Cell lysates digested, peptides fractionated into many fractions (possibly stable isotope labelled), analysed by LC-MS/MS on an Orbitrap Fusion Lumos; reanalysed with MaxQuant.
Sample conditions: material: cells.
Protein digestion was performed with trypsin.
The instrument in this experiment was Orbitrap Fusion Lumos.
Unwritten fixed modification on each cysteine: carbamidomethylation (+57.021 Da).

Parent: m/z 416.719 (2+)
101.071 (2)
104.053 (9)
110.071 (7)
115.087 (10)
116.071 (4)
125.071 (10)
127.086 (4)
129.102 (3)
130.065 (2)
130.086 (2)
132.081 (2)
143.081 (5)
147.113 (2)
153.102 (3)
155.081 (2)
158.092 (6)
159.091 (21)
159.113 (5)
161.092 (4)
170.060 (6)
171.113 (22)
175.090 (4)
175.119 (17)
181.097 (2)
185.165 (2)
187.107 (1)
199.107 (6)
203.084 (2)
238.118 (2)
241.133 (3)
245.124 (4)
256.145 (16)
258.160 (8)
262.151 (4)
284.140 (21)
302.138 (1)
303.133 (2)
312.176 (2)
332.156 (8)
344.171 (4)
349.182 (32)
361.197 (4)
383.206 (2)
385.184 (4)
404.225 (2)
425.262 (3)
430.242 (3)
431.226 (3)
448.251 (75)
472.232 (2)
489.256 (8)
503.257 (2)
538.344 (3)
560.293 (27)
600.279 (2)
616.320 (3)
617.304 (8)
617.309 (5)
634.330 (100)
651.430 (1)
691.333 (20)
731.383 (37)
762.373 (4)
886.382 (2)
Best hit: TPWVSSR
How sure: 99%
Close rivals: none found
Modified residues: none | Chemical formula: C37H57N11O11 | Calculated monoisotopic mass: 831.4239 Da | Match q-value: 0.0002 | Neutral mass: 831.423 Da | Stretches of unproven order: none
Marked peaks: {"y1": 175.119, "y2": 262.151, "y3": 349.182, "y4": 448.251, "y5": 634.330, "y6": 731.383, "b2": 199.107, "b3": 385.184, "y1-NH3": 158.092, "y2-NH3": 245.124, "y3-NH3": 332.156, "y4-H2O": 430.242, "y4-NH3": 431.226, "y5-H2O": 616.320, "y5-NH3": 617.304, "b2-H2O": 181.097, "a2": 171.113, "int(VS-CO)": 159.113, "int(VS)": 187.107, "int(PW-CO)": 256.145, "int(PW)": 284.140, "int(PWV)": 383.206, "imm. W": 159.091}